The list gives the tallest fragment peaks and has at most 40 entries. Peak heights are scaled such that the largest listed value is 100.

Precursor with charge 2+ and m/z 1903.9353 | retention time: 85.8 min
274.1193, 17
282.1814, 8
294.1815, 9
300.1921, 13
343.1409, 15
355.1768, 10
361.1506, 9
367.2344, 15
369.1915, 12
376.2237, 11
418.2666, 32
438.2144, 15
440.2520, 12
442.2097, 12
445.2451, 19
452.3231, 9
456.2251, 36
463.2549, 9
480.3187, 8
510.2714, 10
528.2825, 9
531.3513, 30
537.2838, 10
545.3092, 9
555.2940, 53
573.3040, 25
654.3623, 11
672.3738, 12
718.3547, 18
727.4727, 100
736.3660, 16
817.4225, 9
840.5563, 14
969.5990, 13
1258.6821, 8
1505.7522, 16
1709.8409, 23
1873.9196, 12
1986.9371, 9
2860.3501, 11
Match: VSWSLVYLPTIQSC(+57.02)WNYGFSC(+57.02)SSDELPVLGLTK [good, 90%]
Elemental formula: C174H260N40O52S2 | Precursor error: +5.0 ppm | Matched intensity: 73% | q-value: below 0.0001 | Taxon: Homo sapiens
Ions assigned: 274.1193 = SW internal | 282.1814 = SLV-18 internal | 300.1921 = SLV internal | 343.1409 = SWS-18 internal | 355.1768 = b3-18 | 361.1506 = SWS internal | 367.2344 = PVLG internal | 376.2237 = LVY internal | 418.2666 = y4 | 440.2520 = PTIQ internal | 442.2097 = b4-18 | 463.2549 = SLVY internal | 480.3187 = PVLGL internal | 531.3513 = y5 | 545.3092 = a5 | 555.2940 = b5-18 | 573.3040 = b5 | 654.3623 = b6-18 | 672.3738 = b6 | 727.4727 = y7 | 817.4225 = b7-18 | 840.5563 = y8 | 969.5990 = y9 | 1258.6821 = y12 | 1505.7522 = y14 | 1709.8409 = y16 | 1986.9371 = y18

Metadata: Organism: Homo sapiens. The sample: strain: MDA-MB-231; material: conditioned medium (secretome); health: breast cancer; time: 48 h conditioning. The peptides result from digestion with trypsin. Tandem mass spectra were obtained on Q Exactive HF.